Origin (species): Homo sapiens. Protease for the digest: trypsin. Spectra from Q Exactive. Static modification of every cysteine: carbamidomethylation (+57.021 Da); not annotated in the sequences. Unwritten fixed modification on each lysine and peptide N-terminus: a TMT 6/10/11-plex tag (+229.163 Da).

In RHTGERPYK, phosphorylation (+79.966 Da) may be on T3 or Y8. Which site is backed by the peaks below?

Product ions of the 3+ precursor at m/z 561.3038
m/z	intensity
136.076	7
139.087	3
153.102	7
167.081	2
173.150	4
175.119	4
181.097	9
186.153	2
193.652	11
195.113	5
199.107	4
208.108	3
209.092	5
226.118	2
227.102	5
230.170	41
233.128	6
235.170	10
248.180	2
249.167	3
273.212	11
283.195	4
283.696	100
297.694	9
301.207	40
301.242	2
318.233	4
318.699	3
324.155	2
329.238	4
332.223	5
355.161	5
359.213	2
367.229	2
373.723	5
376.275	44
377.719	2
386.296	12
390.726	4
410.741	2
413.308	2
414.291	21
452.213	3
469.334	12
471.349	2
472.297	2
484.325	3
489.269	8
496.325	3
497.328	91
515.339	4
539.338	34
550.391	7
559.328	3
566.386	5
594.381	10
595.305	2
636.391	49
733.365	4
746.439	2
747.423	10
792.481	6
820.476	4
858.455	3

T3, not Y8, is consistent with y3^2+ at 318.699, y2 at 539.338 and y3 at 636.391. The site is T3, and the peptide is written RHT(+79.97)GERPYK.

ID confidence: 90%
Explained peaks: immonium Y 136.076 | intact tag 230.170 | y3^2+ 318.699 | y1 376.275 | y2 539.338 | y3 636.391